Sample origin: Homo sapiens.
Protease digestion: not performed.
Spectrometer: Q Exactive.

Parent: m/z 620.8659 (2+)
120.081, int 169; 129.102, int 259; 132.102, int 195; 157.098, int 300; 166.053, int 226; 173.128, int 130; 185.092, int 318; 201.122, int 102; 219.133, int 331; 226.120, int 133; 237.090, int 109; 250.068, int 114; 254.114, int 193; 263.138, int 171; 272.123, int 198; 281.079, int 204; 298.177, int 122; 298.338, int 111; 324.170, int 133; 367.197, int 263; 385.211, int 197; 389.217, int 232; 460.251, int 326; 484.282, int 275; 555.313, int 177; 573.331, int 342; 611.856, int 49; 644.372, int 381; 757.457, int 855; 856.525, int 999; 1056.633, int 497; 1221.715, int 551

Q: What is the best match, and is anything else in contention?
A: {"SPSIVIALAGNKA": 0.99}

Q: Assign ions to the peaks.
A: 157.10 [a2] | 185.09 [b2] | 201.12 [y2-17] | 254.11 [b3-18] | 272.12 [b3] | 298.18 [int(PSI)] | 367.20 [b4-18] | 385.21 [b4] | 389.22 [y4] | 460.25 [y5] | 484.28 [b5] | 573.33 [y6] | 611.86 [prec-18^2] | 644.37 [y7] | 757.46 [y8] | 856.53 [y9] | 1056.63 [y11]